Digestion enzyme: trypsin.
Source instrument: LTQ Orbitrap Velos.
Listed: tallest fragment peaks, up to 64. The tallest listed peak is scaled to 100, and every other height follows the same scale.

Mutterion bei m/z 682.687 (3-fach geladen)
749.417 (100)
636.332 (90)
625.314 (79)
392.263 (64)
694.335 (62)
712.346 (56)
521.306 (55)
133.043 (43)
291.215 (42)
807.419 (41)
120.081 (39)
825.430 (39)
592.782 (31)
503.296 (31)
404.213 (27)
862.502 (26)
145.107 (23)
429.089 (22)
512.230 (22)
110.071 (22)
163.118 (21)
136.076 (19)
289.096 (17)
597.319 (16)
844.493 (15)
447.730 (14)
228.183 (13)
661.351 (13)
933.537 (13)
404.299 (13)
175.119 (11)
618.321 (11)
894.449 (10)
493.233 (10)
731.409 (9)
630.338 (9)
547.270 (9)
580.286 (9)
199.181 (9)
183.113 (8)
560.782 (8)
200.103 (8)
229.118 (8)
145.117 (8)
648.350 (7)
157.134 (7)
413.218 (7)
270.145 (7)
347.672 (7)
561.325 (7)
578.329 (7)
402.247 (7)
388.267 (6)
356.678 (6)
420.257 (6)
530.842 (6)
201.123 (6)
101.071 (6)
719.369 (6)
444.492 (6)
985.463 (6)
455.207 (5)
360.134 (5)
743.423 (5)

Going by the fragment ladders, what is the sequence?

The precursor sits at m/z 682.687 with charge 3+, so the neutral mass is 2045.039 Da.

The y series is read from the C-terminus and starts from water plus a proton (19.018):
y1 291.215: +272.197 = K(+144.10)
y2 392.263: +101.048 = T
y3 521.306: +129.043 = E
y4 636.332: +115.026 = D
y5 749.417: +113.085 = L/I
y6 862.502: +113.085 = L/I
y7 933.537: +71.035 = A
From the final y ion to the full peptide (MH+): 1112.51 = a gap, not read here

The b ions, taken from the N-terminus, build up from a proton (1.007):
b2 455.207: +454.200 = a mass that would fit M(+15.99) + Y, after taking off the terminal +144.10
b3 512.230: +57.023 = G
b4 625.314: +113.084 = L/I
b5 712.346: +87.032 = S
b6 825.430: +113.084 = L/I
b7 985.463: +160.033 = C(+57.02)

Given the precursor mass, the b ion at 985.463 and the y ion at 933.537 break bonds that are 128.05 apart: Q

What the steps support is {454.200}GLSLC[+57.0215]QALLDETK[+144.1021]; they leave the rest open. Read L as L or I.

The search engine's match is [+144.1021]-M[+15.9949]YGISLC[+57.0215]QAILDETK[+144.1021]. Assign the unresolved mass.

[+144.1021]-M[+15.9949]Y accounts for the 454.200 gap (calc. 454.201).
The whole peptide comes to 2045.042 Da, against 2045.039 measured.

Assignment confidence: almost certain
Interpreted peaks:
  101.071 Imm-Q
  133.043 Imm-C(cam)
  136.076 Imm-Y
  183.113 IS-H2O internal
  200.103 QA internal
  201.123 IS internal
  229.118 LD internal
  289.096 C[+57.0215]Q internal
  291.215 y1
  360.134 C[+57.0215]QA internal
  392.263 y2
  455.207 b2
  503.296 y3-H2O
  512.230 b3
  521.306 y3
  597.319 a4
  618.321 y4-H2O
  625.314 b4
  636.332 y4
  648.350 b5-CH4SO
  694.335 b5-H2O
  712.346 b5
  731.409 y5-H2O
  749.417 y5
  807.419 b6-H2O
  825.430 b6
  844.493 y6-H2O
  862.502 y6
  933.537 y7
  985.463 b7